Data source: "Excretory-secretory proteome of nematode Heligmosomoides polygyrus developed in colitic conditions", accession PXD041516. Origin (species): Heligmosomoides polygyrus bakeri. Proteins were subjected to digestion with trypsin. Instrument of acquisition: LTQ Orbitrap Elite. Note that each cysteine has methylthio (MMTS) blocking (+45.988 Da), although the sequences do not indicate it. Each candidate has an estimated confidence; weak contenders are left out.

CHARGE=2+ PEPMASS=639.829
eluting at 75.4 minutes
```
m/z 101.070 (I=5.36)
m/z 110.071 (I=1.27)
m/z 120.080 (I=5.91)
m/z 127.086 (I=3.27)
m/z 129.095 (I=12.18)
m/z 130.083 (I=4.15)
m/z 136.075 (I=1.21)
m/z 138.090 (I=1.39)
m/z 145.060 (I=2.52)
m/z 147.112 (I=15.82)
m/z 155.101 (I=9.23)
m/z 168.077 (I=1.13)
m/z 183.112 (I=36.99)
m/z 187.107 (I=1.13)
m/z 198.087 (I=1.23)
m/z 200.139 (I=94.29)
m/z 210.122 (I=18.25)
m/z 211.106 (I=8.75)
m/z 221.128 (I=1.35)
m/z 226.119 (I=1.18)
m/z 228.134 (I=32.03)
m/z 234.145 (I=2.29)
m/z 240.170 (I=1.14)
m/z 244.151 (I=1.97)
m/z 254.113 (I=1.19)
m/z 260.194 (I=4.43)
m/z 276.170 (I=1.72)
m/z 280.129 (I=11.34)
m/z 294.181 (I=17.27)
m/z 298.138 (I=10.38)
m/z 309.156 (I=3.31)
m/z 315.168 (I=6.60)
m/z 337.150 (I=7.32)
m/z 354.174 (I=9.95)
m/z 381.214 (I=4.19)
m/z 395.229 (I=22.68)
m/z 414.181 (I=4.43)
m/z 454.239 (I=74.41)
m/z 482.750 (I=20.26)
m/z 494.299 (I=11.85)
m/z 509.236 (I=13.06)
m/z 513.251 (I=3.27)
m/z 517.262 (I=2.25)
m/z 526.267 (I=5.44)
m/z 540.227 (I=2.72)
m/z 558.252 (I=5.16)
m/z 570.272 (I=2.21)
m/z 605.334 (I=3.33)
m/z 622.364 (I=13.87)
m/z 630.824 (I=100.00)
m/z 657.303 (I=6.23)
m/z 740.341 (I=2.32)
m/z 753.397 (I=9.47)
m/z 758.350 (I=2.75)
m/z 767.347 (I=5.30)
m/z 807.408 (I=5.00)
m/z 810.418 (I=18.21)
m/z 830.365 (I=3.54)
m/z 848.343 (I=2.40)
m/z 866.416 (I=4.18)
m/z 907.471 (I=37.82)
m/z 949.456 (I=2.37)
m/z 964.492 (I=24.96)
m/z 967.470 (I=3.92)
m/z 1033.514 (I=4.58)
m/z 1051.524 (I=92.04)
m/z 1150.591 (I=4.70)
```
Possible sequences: {"QVSGPGMQVTFK": "99%"}
PTMs: none
Theoretical neutral mass: 1277.6438 Da
Intensity explained: 82%
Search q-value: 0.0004
From protein: SCP domain-containing protein (HPBE_LOCUS4590, A0A3P8APZ8)
Observed mass: 1277.643 Da
Order not fixed by the main ion series: none
Fragment annotation:
147.112: y1 +K
294.181: y2 +F
395.229: y3 +T
494.299: y4 +V
753.397: y6 +MQ
810.418: y7 +G
907.471: y8 +P
454.239: y8^2+
964.492: y9 +G
482.750: y9^2+
1051.524: y10 +S
1150.591: y11 +V
228.134: b2 +QV
315.168: b3 +S
526.267: b6 +GPG
657.303: b7 +M
276.170: y2-18
605.334: y5-17
1033.514: y10-18
517.262: y10-18^2+
210.122: b2-18
211.106: b2-17
298.138: b3-17
354.174: b4-18
509.236: b6-17
767.347: b8-18
866.416: b9-18
967.470: b10-18
101.070: a1
200.139: a2
630.824: prec-18^2+
145.060: int(SG)
187.107: int(VS)
414.181: int(PGMQ)
513.251: int(PGMQV)
120.080: imm F